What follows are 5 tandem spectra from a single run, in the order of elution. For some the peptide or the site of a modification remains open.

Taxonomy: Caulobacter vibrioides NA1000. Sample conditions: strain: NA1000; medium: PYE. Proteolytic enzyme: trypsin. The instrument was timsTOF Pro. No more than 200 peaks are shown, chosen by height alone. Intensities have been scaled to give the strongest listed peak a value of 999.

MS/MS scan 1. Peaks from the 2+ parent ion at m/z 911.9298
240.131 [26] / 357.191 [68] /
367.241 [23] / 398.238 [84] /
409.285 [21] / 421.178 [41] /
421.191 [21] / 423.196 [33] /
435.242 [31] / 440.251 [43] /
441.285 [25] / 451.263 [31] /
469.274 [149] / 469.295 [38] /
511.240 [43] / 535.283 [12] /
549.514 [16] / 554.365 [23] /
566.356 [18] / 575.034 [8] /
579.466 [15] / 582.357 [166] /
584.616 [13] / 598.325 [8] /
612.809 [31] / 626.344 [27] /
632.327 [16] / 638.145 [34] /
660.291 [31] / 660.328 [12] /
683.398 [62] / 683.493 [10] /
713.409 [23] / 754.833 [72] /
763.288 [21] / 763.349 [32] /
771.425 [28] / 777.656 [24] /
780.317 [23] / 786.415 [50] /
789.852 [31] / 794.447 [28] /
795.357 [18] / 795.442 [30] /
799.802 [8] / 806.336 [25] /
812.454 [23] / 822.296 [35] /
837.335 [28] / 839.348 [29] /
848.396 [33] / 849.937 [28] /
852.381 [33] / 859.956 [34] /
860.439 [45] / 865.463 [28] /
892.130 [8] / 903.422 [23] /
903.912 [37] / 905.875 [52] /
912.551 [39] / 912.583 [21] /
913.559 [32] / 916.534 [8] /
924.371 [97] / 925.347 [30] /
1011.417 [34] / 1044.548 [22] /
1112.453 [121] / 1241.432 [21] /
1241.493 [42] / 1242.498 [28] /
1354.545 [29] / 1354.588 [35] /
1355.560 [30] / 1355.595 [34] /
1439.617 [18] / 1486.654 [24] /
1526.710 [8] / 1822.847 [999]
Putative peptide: AGGLGIIETSSGETENC[+57.0215]K
Match confidence: 0.90
Share of listed intensity explained: 52%
Protein's organism: Caulobacter vibrioides
Matched peaks:
  421.19 y3
  451.26 b6-H2O
  469.27 b6
  554.37 a7
  582.36 b7
  763.29 y6-NH3
  780.32 y6
  794.45 b9-H2O
  812.45 b9
  837.34 y7
  903.42 parent-NH3++
  924.37 y8
  1011.42 y9
  1112.45 y10
  1241.49 y11
  1242.50 y11 isotope
  1354.59 y12
  1355.60 y12 isotope
  1822.85 parent

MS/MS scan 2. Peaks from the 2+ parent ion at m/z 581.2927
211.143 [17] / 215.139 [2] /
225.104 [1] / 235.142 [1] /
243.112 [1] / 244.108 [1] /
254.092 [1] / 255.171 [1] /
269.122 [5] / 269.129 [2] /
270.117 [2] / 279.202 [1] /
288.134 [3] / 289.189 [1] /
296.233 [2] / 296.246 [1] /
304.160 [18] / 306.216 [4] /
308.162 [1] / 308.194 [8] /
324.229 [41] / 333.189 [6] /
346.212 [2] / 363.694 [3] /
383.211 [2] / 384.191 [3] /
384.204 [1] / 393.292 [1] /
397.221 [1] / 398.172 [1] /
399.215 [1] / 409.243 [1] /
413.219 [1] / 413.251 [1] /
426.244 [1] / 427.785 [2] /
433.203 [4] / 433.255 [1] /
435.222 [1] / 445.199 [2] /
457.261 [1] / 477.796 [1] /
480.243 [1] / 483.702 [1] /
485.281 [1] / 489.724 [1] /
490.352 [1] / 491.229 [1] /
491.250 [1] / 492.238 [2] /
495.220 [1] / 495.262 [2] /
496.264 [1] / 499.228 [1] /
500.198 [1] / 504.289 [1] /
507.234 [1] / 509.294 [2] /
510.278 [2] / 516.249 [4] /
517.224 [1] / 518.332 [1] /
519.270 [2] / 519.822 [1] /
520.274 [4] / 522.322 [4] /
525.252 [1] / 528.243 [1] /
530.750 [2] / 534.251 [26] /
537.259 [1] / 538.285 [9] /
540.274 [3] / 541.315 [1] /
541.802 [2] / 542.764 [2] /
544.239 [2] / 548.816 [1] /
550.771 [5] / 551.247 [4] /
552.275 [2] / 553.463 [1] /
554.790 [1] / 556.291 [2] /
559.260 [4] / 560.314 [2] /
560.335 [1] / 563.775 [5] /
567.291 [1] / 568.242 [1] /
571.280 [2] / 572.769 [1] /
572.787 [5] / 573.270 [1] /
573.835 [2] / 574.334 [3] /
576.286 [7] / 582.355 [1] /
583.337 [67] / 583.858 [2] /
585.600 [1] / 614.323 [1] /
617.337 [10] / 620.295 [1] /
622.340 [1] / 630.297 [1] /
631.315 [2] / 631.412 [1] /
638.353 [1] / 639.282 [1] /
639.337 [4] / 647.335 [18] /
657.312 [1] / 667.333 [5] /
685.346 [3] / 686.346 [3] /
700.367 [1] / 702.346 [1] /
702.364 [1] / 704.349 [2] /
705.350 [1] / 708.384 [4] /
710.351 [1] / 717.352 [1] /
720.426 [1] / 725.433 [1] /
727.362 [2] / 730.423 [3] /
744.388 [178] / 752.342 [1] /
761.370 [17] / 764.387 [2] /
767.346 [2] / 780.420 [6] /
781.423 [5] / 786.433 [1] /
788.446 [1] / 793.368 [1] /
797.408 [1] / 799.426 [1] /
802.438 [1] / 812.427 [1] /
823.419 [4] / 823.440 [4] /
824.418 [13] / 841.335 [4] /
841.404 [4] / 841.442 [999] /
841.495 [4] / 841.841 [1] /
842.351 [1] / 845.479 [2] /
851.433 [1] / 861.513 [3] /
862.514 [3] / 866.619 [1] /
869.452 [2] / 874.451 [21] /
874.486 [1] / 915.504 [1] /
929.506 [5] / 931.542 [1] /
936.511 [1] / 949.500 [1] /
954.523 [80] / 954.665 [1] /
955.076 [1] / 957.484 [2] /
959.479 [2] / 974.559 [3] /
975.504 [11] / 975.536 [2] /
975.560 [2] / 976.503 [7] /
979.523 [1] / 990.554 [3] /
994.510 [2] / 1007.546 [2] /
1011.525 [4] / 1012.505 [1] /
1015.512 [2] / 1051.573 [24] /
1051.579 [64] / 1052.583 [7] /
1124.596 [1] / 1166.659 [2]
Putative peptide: WTLGQGWSAR
Match confidence: 0.90
Share of listed intensity explained: 5%
Protein's organism: Caulobacter vibrioides
Matched peaks:
  288.13 b2
  333.19 y3
  383.21 b3-H2O
  519.27 y4
  559.26 y5-NH3
  572.79 parent-NH3++
  576.29 y5
  686.35 y6-H2O
  704.35 y6
  705.35 y6 isotope
  761.37 y7
  874.45 y8
  957.48 y9-H2O
  975.50 y9
  976.50 y9 isotope
Probable co-eluting peptide: GTGGGLAGAGIGAAIGSGVAAR (3+, m/z 580.98): y6 560.31, b8 571.28, y7 617.34, y8 730.42, b11 812.43, b12 869.45, b14 1011.53

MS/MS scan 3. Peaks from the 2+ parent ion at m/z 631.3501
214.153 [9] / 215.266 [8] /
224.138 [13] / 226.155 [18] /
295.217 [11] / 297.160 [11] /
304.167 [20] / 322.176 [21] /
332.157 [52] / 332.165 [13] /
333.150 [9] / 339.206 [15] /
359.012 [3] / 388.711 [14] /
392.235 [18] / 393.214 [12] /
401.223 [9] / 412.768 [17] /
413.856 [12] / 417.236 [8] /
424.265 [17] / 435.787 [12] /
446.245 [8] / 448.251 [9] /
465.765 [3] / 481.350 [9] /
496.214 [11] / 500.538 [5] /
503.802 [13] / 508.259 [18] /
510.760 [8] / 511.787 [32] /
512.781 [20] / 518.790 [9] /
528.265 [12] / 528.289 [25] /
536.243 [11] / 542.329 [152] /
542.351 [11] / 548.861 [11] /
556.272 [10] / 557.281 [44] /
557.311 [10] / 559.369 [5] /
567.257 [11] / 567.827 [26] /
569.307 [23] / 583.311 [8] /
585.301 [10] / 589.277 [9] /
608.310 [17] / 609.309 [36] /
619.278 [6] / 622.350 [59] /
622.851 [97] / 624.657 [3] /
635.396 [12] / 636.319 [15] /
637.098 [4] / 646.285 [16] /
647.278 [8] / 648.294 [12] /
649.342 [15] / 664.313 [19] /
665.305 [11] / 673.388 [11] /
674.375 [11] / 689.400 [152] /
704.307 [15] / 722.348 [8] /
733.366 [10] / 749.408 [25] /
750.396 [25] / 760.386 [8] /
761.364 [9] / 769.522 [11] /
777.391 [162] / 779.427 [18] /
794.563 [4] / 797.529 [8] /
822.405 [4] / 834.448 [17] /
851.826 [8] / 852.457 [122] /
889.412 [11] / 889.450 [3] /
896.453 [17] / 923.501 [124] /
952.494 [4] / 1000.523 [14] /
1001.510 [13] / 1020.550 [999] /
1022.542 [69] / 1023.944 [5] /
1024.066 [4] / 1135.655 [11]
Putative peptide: QLPAYFGQLPK
Match confidence: 0.99
Share of listed intensity explained: 63%
Protein's organism: Caulobacter vibrioides
Matched peaks:
  214.15 a2
  224.14 b2-H2O
  226.16 y2-H2O
  322.18 b3-NH3
  339.21 b3
  392.24 b4-H2O
  393.21 b4-NH3
  542.33 y5
  556.27 b5-NH3
  622.35 parent-H2O++
  664.31 internal PAYFGQ
  689.40 y6
  777.39 b7
  852.46 y7
  923.50 y8
  1000.52 b9-H2O
  1001.51 b9-NH3
  1020.55 y9

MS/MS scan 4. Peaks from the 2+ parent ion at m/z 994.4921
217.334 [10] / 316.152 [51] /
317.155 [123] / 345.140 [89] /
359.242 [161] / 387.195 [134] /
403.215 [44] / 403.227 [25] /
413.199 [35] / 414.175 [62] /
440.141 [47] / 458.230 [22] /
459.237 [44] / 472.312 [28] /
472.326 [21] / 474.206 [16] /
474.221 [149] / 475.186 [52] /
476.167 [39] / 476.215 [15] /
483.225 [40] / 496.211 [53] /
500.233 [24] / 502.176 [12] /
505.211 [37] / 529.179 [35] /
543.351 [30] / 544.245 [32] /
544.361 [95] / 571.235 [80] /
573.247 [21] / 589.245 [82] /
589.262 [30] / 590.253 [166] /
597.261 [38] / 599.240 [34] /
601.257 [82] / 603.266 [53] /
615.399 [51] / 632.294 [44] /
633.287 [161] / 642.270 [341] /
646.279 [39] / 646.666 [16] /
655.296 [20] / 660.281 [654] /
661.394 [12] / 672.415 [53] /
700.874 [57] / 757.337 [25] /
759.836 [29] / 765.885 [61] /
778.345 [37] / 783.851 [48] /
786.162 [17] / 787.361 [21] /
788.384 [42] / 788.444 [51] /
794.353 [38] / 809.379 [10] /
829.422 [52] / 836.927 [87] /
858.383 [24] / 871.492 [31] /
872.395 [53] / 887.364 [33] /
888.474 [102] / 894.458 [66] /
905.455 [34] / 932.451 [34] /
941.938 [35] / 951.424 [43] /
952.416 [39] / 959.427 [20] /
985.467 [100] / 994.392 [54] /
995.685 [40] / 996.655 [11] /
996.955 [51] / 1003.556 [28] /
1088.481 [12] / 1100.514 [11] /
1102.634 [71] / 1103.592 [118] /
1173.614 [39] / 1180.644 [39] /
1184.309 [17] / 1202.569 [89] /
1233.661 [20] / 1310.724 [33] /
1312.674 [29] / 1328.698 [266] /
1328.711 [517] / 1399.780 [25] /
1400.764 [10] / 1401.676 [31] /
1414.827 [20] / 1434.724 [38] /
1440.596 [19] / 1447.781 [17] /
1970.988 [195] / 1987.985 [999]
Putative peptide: SDIASDAPETLTDEAILAR
Match confidence: 0.50
Runners-up: SDLASDAPETLTDEAILAR (0.50)
Leucine and isoleucine cannot be told apart here.
Matched peaks (best match):
  316.15 b3
  345.14 internal ASDA
  359.24 y3
  387.20 b4
  472.33 y4
  474.22 b5
  571.24 b6-H2O
  589.25 b6
  632.29 a7
  642.27 b7-H2O
  660.28 b7
  672.42 y6
  757.34 b8
  836.93 y16++
  888.47 y8
  1100.51 b11
  1328.71 y12
  1987.99 parent

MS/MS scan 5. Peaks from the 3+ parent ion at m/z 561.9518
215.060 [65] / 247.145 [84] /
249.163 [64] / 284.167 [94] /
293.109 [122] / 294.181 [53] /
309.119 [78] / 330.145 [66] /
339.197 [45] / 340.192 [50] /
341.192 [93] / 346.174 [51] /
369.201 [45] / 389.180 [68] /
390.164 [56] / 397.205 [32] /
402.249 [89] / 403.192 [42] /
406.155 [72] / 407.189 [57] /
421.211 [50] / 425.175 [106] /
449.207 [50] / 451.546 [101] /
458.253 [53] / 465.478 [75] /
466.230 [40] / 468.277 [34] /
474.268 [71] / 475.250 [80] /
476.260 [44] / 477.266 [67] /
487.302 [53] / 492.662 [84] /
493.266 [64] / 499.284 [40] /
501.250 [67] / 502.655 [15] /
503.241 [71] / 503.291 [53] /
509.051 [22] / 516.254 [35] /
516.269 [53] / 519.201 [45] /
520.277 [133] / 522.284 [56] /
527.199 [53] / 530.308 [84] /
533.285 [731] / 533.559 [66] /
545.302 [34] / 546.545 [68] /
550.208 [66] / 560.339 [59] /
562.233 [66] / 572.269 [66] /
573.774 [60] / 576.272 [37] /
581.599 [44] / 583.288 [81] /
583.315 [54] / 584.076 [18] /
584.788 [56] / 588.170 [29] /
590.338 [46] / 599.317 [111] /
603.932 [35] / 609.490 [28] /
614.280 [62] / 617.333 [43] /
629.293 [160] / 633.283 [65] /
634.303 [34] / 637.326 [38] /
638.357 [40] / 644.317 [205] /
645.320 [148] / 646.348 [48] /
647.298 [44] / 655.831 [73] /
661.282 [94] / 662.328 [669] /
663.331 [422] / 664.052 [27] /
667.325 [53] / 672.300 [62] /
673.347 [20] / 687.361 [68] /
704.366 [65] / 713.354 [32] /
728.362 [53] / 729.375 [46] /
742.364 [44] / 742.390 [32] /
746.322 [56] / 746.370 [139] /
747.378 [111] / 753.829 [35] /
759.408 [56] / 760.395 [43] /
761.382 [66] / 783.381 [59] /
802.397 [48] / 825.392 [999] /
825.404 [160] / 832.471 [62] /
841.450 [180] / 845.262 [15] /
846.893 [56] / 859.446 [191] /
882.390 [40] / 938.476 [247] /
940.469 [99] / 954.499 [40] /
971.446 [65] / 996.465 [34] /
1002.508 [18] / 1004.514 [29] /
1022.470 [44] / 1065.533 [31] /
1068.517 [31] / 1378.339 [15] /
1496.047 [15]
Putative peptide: LGVSYPEIYEMQVR
Match confidence: 0.99
Share of listed intensity explained: 45%
Protein's organism: Caulobacter vibrioides
Matched peaks:
  390.16 internal YPE
  402.25 y3
  407.19 internal GVSY
  516.25 y4-NH3
  520.28 b5
  533.29 y4
  599.32 b6-H2O
  617.33 b6
  644.32 y5-H2O
  645.32 y5-H2O isotope
  662.33 y5
  663.33 y5 isotope
  728.36 b7-H2O
  746.37 b7
  747.38 b7 isotope
  825.39 y6
  841.45 b8-H2O
  859.45 b8
  938.48 y7
  1004.51 b9-H2O